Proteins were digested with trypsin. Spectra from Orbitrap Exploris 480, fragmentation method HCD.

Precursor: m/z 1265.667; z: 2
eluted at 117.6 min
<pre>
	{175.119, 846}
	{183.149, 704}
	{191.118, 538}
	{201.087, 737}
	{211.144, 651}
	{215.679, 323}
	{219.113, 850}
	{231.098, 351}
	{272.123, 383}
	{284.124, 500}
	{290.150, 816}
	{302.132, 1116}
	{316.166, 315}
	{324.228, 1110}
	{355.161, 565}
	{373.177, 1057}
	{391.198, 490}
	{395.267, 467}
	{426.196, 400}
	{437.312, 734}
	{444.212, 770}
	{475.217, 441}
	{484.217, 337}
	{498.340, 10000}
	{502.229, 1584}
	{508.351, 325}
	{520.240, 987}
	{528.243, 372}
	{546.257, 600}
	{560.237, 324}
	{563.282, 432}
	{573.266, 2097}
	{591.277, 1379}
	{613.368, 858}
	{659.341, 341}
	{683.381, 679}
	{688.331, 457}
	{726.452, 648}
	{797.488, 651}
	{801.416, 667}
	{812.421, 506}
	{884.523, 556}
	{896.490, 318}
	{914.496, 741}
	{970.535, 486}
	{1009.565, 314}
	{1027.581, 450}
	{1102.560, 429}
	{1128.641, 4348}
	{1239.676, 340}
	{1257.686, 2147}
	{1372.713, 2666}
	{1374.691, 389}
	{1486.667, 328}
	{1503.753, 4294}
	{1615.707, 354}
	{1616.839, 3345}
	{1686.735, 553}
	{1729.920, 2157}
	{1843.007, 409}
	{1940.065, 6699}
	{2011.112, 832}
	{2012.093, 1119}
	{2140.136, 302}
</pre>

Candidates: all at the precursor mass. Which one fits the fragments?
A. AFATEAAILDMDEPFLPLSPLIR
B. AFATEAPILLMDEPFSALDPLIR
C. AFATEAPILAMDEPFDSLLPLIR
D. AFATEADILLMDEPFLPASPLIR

Answer: B
In terms of matched b and y ions, the counts are 11 for A, 26 for B, 17 for C and 11 for D.

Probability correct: 99%
Annotated peaks: 498.340 [y4+], 1940.065 [y17+], 1128.641 [y10+], 1503.753 [y13+], 1616.839 [y14+], 1372.713 [y12+], 1729.920 [y15+], 1257.686 [y11+], 573.266 [b6-H2O+], 502.229 [b5-H2O+], 591.277 [b6+], 324.228 [PIL internal], 520.240 [b5+], 613.368 [y5+], 219.113 [b2+], 175.119 [y1+], 2011.112 [y18+], 290.150 [b3+], 914.496 [b9+], 201.087 [EA internal], 437.312 [PILL internal], 183.149 [PI-CO internal], 683.381 [PILLMD internal], 801.416 [b8+], 211.144 [PI internal], 797.488 [y7+], 726.452 [y6+], 884.523 [y8+], 191.118 [a2+], 391.198 [b4+], 970.535 [y17++], 395.267 [APIL internal], 688.331 [b7+], 1027.581 [b10+], 563.282 [a6+], 1843.007 [y16+], 231.098 [TE internal], 1239.676 [y11-H2O+], 896.490 [b9-H2O+], 1009.565 [b10-H2O+], 2140.136 [y19+]